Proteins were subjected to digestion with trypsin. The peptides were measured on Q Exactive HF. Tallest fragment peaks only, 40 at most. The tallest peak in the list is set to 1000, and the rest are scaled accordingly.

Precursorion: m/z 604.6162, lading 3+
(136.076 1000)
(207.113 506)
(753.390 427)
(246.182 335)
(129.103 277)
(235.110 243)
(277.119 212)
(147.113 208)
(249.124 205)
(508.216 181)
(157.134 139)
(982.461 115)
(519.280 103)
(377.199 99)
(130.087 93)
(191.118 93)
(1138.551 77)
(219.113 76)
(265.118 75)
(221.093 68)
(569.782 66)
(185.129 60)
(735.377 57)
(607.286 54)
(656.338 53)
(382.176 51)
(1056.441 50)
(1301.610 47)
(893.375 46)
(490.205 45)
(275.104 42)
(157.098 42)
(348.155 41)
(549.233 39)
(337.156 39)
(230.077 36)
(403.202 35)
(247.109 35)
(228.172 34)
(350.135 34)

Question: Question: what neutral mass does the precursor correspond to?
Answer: Computed: 1810.827 Da. Method: (m/z − 1.00728) × 3.

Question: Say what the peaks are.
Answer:
y(1)-H2O	129.10
y(1)-NH3	130.09
immonium Y	136.08
y(1)	147.11
internal-GV	157.10
internal-AF-CO	191.12
a(2)	207.11
internal-AF	219.11
internal-YG	221.09
y(2)-H2O	228.17
internal-ND	230.08
b(2)	235.11
y(2)	246.18
internal-FE-CO	249.12
internal-FE	277.12
internal-AFE	348.16
internal-EYG	350.14
y(7)++	377.20
b(3)	382.18
internal-PHTGD	508.22
y(5)	519.28
y(11)++	569.78
internal-PHTGDV	607.29
y(6)	656.34
y(7)-H2O	735.38
y(7)	753.39
y(9)	982.46
y(11)	1138.55
y(12)	1301.61

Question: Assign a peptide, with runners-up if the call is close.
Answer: YAFEYGVNDPHTGDVK
ID confidence: 99%

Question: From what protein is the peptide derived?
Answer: Cuticle protein 19 (P45583, Locusta migratoria), residues 59 to 74 (shared; other genes: 1).

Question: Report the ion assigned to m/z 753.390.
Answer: m/z 753.390, ion y(7), the last 7 residues (PHTGDVK), charge 1+.